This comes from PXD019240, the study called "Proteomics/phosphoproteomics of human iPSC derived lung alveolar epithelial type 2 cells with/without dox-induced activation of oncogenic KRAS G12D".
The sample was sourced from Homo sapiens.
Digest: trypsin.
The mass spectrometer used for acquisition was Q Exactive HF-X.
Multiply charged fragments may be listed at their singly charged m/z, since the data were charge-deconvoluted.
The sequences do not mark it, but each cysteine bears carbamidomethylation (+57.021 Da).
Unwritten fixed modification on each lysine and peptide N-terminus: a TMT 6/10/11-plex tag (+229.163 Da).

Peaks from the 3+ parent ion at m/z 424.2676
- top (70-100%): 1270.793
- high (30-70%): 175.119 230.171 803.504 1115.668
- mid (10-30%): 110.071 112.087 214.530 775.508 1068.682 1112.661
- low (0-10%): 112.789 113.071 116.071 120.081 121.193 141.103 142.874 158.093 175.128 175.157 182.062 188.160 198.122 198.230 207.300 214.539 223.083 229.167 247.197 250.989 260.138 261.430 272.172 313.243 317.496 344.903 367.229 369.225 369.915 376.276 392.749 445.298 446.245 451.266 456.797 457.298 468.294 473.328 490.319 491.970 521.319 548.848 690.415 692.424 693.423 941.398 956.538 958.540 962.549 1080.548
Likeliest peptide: ESKPPVR (80%)
Neutral mass: 1269.781 Da
Marked peaks:
1270.793 prec
803.504 b3
230.171 tag ion
175.119 y1
775.508 a3
112.087 imm(R-NH3)
158.093 y1-NH3
468.294 y4
451.266 y4-NH3
548.848 b6^2
446.245 b2
456.797 y6^2